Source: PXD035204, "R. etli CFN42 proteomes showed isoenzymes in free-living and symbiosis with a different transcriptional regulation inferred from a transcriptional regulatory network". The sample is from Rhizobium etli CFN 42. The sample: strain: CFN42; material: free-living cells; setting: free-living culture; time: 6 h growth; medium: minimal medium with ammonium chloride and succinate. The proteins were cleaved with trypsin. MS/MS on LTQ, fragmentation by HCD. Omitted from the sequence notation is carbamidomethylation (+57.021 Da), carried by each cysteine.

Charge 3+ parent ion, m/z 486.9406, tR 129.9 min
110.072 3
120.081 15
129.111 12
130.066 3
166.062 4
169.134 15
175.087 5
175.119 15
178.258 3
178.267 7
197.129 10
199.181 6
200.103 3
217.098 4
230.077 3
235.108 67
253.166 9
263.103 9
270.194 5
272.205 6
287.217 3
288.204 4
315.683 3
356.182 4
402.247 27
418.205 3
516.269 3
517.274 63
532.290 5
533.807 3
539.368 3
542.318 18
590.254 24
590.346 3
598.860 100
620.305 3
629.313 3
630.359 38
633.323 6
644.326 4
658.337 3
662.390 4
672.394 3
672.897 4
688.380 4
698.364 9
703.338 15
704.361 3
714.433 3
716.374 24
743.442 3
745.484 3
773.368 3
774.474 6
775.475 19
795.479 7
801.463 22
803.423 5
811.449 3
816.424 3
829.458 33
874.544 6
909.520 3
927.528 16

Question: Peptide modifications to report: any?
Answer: No, none to report.

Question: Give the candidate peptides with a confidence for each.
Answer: DFIRPSIIDNIR
Confidence: 99%

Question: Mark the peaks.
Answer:
m/z 175.119: y1
m/z 288.204: y2
m/z 402.247: y3
m/z 517.274: y4
m/z 630.359: y5
m/z 315.683: y5^2
m/z 743.442: y6
m/z 927.528: y8
m/z 542.318: y9^2
m/z 598.860: y10^2
m/z 672.394: y11^2
m/z 263.103: b2
m/z 532.290: b4
m/z 716.374: b6
m/z 829.458: b7
m/z 270.194: y2-H2O
m/z 909.520: y8-H2O
m/z 533.807: y9-NH3^2
m/z 590.346: y10-NH3^2
m/z 698.364: b6-H2O
m/z 811.449: b7-H2O
m/z 235.108: a2
m/z 688.380: a6
m/z 801.463: a7
m/z 230.077: internal-DN
m/z 120.081: F immonium
m/z 672.897: y11^2+i